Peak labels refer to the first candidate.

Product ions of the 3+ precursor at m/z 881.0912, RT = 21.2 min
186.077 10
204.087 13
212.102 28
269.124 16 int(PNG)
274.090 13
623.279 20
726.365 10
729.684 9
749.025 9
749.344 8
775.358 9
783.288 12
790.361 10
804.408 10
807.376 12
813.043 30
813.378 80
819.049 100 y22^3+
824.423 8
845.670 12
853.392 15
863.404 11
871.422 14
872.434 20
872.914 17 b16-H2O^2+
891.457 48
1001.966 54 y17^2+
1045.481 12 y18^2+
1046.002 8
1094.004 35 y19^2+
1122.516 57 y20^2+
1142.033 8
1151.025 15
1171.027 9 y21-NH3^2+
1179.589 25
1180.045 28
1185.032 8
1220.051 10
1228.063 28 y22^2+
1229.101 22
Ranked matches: {"SVPNGPSPEEVEQQKRQQPGPSEH": 0.90}
Elemental formula: C110H173N35O41; Cleavages seen: 5 of 23; Protein: Vasodilator-stimulated phosphoprotein (VASP, P50552); Location: 128-151; Protein's organism: Homo sapiens; Order not fixed by the main ion series: S1-V2, P3-N4, P8-H24

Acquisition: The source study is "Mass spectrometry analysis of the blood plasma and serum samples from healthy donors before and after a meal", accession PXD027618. Sample organism: Homo sapiens. Conditions of this sample: material: blood serum; clinical group: healthy; extract: endogenous peptides (below 10 kDa ultrafiltrate, C18 desalted). The peptides were measured without protease digestion. Spectrometer: Q Exactive HF.